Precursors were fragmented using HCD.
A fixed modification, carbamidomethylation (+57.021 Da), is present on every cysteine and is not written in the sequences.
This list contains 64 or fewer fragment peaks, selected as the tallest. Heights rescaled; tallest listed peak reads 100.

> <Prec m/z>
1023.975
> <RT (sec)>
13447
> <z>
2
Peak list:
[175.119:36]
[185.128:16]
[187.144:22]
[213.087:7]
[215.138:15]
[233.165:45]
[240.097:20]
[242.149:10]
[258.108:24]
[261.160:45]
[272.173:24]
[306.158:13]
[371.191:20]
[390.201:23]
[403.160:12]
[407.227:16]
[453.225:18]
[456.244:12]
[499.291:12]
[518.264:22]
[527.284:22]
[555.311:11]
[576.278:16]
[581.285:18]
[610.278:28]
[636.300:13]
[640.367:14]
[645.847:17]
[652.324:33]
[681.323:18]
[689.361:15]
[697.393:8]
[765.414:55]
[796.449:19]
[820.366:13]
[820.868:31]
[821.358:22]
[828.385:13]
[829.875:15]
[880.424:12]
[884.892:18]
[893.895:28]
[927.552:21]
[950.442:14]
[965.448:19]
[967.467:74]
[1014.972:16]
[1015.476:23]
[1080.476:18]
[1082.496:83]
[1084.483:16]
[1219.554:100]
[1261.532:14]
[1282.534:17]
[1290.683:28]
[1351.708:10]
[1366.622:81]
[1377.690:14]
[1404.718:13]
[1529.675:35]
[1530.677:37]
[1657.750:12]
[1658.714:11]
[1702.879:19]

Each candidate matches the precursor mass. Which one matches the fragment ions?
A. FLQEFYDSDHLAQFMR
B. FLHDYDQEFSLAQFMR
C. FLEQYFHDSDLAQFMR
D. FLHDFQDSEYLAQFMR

FLEQYFHDSDLAQFMR, candidate C. Matched ions (b and y): 17 for A, 10 for B, 24 for C and 10 for D.

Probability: 0.99
Fragment assignments:
- 175.119: y1
- 306.158: y2
- 453.225: y3
- 581.285: y4
- 652.324: y5
- 765.414: y6
- 880.424: y7
- 967.467: y8
- 1082.496: y9
- 1219.554: y10
- 610.278: y10++
- 1366.622: y11
- 1529.675: y12
- 1657.750: y13
- 893.895: y14++
- 950.442: y15++
- 261.160: b2
- 390.201: b3
- 518.264: b4
- 681.323: b5
- 828.385: b6
- 965.448: b7
- 1080.476: b8
- 1282.534: b10
- 820.366: y13-H2O++
- 820.868: y13-NH3++
- 884.892: y14-H2O++
- 233.165: a2
- 1014.972: precursor-H2O++
- 185.128: int LA
- 240.097: int EQ-H2O
- 258.108: int EQ
- 371.191: int LEQ
- 1015.476: precursor-H2O++ isotope
- 1530.677: y12 isotope